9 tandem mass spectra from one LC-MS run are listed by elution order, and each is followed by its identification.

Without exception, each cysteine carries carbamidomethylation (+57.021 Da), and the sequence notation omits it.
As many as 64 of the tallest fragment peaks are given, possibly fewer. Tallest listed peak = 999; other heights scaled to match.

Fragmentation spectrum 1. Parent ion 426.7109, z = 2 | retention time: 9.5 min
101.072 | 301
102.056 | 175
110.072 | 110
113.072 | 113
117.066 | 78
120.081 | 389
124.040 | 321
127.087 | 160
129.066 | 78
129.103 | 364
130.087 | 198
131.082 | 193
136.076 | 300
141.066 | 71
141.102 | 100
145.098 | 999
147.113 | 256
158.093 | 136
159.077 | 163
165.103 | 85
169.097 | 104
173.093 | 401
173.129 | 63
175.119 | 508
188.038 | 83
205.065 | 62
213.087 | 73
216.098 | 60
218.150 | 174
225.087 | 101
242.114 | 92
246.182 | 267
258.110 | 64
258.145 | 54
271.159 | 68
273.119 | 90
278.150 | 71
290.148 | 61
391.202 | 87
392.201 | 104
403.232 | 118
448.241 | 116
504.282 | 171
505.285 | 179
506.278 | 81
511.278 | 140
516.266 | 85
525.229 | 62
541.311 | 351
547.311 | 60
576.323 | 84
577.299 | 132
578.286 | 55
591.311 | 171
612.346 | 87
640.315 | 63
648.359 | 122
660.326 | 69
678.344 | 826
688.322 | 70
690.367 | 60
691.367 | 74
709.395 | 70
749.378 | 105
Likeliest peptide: GM[+15.9949]TVSDVK
Assignment confidence: probable
Mods: oxidation on M2
Explained intensity: 15%
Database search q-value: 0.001
Source protein: Nitrogen regulatory protein P-II (D9Q98_002472, A0A9D4YZB1)
Taxon: Chlorella vulgaris
Precursor neutral mass: 851.407 Da
Peak labels: 147.113 y1+ | 246.182 y2+ | 448.241 y4+ | 547.311 y5+ | 648.359 y6+ | 205.065 b2+ | 129.103 y1-H2O+ | 130.087 y1-NH3+ | 141.066 b2-CH4SO+ | 242.114 b3-CH4SO+

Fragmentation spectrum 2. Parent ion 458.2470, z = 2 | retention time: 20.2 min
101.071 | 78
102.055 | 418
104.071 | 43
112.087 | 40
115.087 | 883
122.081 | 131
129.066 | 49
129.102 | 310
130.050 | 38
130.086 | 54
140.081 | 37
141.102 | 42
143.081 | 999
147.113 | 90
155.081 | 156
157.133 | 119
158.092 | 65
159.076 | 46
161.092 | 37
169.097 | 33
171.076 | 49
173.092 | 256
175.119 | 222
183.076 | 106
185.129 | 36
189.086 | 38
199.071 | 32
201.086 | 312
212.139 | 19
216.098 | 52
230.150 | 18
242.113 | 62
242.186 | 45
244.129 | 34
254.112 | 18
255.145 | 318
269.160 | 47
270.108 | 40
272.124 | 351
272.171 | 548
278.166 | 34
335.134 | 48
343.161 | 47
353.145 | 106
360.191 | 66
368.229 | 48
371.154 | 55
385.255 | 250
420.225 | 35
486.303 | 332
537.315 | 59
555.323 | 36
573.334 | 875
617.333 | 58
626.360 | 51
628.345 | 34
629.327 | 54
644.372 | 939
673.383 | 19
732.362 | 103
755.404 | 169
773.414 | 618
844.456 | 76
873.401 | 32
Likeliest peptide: AAEASTLPR
Assignment confidence: secure
Mods: none
Explained intensity: 79%
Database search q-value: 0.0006
Precursor neutral mass: 914.479 Da
Peak labels: 175.119 y1+ | 272.171 y2+ | 385.255 y3+ | 486.303 y4+ | 573.334 y5+ | 644.372 y6+ | 773.414 y7+ | 844.456 y8+ | 143.081 b2+ | 272.124 b3+ | 343.161 b4+ | 158.092 y1-NH3+ | 255.145 y2-NH3+ | 368.229 y3-NH3+ | 555.323 y5-H2O+ | 278.166 y5-H2O++ | 626.360 y6-H2O+ | 755.404 y7-H2O+ | 254.112 b3-H2O+ | 115.087 a2+ | 244.129 a3+ | 159.076 AS internal | 161.092 ST-CO internal | 171.076 ST-H2O internal | 173.092 AE-CO internal | 183.076 AE-H2O internal | 189.086 ST internal | 201.086 AE internal | 102.055 immonium E | 112.087 immonium R-NH3

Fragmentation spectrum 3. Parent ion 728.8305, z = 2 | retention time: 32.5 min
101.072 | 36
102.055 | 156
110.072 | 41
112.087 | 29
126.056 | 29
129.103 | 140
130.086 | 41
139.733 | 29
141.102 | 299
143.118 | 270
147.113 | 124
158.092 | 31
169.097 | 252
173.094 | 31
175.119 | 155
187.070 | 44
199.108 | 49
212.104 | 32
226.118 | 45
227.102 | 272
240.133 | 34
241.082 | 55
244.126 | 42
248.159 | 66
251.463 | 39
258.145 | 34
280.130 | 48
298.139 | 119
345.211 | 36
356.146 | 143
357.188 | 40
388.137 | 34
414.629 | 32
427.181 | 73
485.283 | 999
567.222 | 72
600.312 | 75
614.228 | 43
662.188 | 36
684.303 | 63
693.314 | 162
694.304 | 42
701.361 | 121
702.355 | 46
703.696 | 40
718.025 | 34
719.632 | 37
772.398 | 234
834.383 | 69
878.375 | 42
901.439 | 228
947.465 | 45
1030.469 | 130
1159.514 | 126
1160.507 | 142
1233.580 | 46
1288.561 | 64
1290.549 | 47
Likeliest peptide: APEEEEATDPAAAR
Assignment confidence: secure
Mods: none
Explained intensity: 67%
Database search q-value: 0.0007
Source protein: CYTH domain-containing protein (D9Q98_006354, A0A9D4YV44)
Taxon: Chlorella vulgaris
Precursor neutral mass: 1455.646 Da
Peak labels: 175.119 y1+ | 485.283 y5+ | 600.312 y6+ | 701.361 y7+ | 772.398 y8+ | 901.439 y9+ | 1030.469 y10+ | 1159.514 y11+ | 1288.561 y12+ | 693.314 y13++ | 169.097 b2+ | 298.139 b3+ | 427.181 b4+ | 158.092 y1-NH3+ | 684.303 y13-H2O++ | 280.130 b3-H2O+ | 141.102 a2+ | 199.108 PE-CO internal | 227.102 PE internal | 240.133 PAA internal | 356.146 PEE internal | 388.137 EEE internal | 614.228 PEEEE internal | 102.055 immonium E | 112.087 immonium R-NH3

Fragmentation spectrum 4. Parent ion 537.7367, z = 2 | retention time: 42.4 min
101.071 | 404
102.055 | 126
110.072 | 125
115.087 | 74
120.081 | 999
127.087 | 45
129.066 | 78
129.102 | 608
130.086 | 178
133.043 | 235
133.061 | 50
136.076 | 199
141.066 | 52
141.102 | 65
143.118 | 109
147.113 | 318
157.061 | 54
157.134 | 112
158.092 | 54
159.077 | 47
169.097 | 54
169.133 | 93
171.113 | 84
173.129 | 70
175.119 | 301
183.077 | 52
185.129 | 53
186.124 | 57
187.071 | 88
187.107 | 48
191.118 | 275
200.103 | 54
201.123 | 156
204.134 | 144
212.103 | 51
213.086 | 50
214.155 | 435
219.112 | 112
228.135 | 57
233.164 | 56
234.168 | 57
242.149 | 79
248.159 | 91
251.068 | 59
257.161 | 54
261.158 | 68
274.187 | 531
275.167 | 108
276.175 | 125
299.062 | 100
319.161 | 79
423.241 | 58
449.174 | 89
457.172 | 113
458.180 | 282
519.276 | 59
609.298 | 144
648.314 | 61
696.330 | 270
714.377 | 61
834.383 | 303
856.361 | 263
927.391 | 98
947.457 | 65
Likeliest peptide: FACSGYDVR
Assignment confidence: secure
Mods: only the fixed ones
Explained intensity: 37%
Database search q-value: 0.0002
Source protein: Uncharacterized protein (D9Q98_001862, A0A9D4TV81)
Taxon: Chlorella vulgaris
Precursor neutral mass: 1073.459 Da
Peak labels: 175.119 y1+ | 274.187 y2+ | 609.298 y5+ | 696.330 y6+ | 856.361 y7+ | 927.391 y8+ | 219.112 b2+ | 158.092 y1-NH3+ | 257.161 y2-NH3+ | 191.118 a2+ | 120.081 immonium F | 133.043 immonium C(cam) | 136.076 immonium Y

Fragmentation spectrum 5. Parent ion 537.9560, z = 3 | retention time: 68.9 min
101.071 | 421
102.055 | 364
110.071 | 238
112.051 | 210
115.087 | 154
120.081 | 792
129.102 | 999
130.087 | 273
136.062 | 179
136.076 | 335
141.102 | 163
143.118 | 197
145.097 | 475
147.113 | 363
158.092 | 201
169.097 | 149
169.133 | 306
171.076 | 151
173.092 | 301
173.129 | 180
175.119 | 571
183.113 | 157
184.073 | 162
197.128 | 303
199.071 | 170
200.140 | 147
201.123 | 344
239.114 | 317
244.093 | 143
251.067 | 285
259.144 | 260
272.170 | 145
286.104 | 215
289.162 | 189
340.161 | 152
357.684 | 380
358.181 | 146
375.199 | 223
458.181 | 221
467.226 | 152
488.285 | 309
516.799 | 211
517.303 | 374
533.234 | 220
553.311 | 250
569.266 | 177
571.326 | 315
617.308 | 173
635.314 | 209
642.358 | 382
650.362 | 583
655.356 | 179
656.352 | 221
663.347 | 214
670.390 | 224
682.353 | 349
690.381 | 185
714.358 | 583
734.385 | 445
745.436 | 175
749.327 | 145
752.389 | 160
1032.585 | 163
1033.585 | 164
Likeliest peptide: IPGGQTGAPVVM[+15.9949]IAER
Assignment confidence: probable
Mods: oxidation on M12
Explained intensity: 20%
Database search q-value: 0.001
Source protein: Glucose-methanol-choline oxidoreductase N-terminal domain-containing protein (D9Q98_002402, A0A9D4Z084)
Taxon: Chlorella vulgaris
Precursor neutral mass: 1610.846 Da
Peak labels: 175.119 y1+ | 375.199 y3+ | 488.285 y4+ | 635.314 y5+ | 734.385 y6+ | 682.353 b8+ | 158.092 y1-NH3+ | 617.308 y5-H2O+ | 670.390 y6-CH4SO+ | 101.071 immonium Q | 102.055 immonium E

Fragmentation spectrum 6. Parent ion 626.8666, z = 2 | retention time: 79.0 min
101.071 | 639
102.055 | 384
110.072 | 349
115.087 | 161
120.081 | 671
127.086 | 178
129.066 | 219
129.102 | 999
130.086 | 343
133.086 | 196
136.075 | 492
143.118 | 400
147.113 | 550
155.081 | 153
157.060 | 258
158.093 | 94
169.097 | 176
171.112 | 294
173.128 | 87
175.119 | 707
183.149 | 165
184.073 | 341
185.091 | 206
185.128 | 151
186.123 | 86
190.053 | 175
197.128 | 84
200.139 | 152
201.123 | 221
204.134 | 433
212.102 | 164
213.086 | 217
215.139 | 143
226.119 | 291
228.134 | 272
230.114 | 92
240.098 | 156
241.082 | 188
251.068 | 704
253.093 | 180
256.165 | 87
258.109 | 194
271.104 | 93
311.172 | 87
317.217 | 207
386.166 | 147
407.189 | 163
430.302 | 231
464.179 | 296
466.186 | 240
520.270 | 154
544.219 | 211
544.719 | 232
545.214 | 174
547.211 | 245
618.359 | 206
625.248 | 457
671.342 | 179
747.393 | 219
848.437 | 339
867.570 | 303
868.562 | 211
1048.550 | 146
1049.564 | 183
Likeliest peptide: QEQPQLVLLGK
Assignment confidence: secure
Mods: none
Explained intensity: 31%
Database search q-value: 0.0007
Source protein: Electron transfer flavoprotein subunit beta (D9Q98_005761, A0A9D4TMK5)
Taxon: Chlorella vulgaris
Precursor neutral mass: 1251.719 Da
Peak labels: 147.113 y1+ | 204.134 y2+ | 317.217 y3+ | 430.302 y4+ | 867.570 y8+ | 258.109 b2+ | 386.166 b3+ | 129.102 y1-H2O+ | 130.086 y1-NH3+ | 186.123 y2-H2O+ | 240.098 b2-H2O+ | 241.082 b2-NH3+ | 101.071 a1+ | 230.114 a2+ | 618.359 precursor-NH3++ | 102.055 immonium E

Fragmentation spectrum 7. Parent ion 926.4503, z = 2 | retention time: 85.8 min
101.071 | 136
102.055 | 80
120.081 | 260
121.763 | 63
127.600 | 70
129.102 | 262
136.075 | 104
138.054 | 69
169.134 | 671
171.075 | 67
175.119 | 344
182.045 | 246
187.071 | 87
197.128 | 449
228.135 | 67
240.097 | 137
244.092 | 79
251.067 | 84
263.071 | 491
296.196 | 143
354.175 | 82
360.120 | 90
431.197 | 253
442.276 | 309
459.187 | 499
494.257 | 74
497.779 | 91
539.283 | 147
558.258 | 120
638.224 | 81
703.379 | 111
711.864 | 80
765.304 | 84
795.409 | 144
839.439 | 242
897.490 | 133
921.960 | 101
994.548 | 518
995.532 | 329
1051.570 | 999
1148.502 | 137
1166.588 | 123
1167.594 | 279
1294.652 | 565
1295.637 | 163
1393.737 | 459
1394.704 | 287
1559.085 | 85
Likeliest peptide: DM[+15.9949]PVVQDGPPPGGFPAVR
Assignment confidence: probable
Mods: oxidation on M2
Explained intensity: 69%
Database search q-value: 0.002
Source protein: NADH dehydrogenase [ubiquinone] 1 alpha subcomplex subunit 13 (D9Q98_005574, A0A9D4TM68)
Taxon: Chlorella vulgaris
Precursor neutral mass: 1850.886 Da
Peak labels: 175.119 y1+ | 442.276 y4+ | 703.379 y7+ | 897.490 y9+ | 994.548 y10+ | 497.779 y10++ | 1051.570 y11+ | 1166.588 y12+ | 1294.652 y13+ | 1393.737 y14+ | 795.409 y16++ | 263.071 b2+ | 360.120 b3+ | 459.187 b4+ | 558.258 b5+ | 494.257 b5-CH4SO+ | 431.197 a4+ | 169.134 PV-CO internal | 197.128 PV internal | 228.135 VQ internal | 244.092 QD internal | 296.196 PVV internal | 539.283 PVVQD internal | 101.071 immonium Q | 120.081 immonium F

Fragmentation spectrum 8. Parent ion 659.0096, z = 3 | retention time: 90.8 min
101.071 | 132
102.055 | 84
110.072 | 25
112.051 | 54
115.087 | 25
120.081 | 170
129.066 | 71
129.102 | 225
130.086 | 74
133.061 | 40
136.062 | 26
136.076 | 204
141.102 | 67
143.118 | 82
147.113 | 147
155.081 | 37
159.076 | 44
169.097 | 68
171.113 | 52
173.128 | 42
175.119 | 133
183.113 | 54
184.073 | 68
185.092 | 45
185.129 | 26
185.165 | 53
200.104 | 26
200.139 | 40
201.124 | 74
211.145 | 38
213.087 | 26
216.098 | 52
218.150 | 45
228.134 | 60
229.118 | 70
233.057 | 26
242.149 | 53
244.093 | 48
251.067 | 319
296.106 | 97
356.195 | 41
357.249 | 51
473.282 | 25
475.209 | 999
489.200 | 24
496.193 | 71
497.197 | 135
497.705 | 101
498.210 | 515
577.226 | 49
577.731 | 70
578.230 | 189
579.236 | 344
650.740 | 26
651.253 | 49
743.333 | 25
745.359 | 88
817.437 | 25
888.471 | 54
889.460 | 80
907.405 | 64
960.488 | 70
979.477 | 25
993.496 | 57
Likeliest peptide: QVQPAYSQLASAEEIAAAK
Assignment confidence: probable
Mods: none
Explained intensity: 21%
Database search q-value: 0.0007
Source protein: protein disulfide-isomerase (D9Q98_000943, A0A9D4TZ60)
Taxon: Chlorella vulgaris
Precursor neutral mass: 1974.007 Da
Peak labels: 147.113 y1+ | 218.150 y2+ | 889.460 y9+ | 960.488 y10+ | 228.134 b2+ | 356.195 b3+ | 129.102 y1-H2O+ | 130.086 y1-NH3+ | 201.124 y2-NH3+ | 101.071 a1+ | 200.139 a2+ | 102.055 immonium E | 136.076 immonium Y

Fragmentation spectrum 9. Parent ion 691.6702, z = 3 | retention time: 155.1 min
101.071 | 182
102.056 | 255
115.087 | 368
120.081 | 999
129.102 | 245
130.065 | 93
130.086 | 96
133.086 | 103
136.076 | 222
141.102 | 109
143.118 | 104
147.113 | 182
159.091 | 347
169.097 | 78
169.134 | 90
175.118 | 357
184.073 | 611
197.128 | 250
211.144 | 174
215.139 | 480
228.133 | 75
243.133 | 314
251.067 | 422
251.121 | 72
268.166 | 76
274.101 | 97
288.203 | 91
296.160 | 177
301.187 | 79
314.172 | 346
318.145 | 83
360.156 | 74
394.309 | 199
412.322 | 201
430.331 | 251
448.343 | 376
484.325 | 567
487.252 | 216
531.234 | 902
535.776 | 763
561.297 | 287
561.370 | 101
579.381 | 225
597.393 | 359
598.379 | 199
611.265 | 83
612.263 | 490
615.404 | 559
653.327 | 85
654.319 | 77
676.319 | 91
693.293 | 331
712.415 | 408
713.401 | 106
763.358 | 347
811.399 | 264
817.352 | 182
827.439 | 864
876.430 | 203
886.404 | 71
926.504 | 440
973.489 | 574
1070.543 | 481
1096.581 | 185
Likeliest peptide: MFETFSFLPPLSDGEISR
Assignment confidence: probable
Mods: none
Explained intensity: 26%
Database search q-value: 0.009
Source protein: Ribulose bisphosphate carboxylase small subunit, chloroplastic (RBCS, A0A9D4TMP7)
Taxon: Chlorella vulgaris
Precursor neutral mass: 2071.989 Da
Peak labels: 175.118 y1+ | 561.297 y5+ | 676.319 y6+ | 763.358 y7+ | 876.430 y8+ | 973.489 y9+ | 487.252 y9++ | 1070.543 y10+ | 535.776 y10++ | 251.121 a2+ | 102.056 immonium E | 120.081 immonium F

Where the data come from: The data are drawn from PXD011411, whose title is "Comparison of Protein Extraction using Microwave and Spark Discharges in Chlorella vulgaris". Organism(s): Chlorella vulgaris. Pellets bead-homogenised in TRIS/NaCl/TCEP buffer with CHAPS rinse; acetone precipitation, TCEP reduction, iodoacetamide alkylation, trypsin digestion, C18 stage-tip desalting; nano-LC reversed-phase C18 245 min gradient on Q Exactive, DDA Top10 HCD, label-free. Conditions of this sample: material: whole cells; treatment: spark discharge; extract: pellet; time: directly processed. Protease: trypsin. Data were collected with HCD fragmentation on Q Exactive.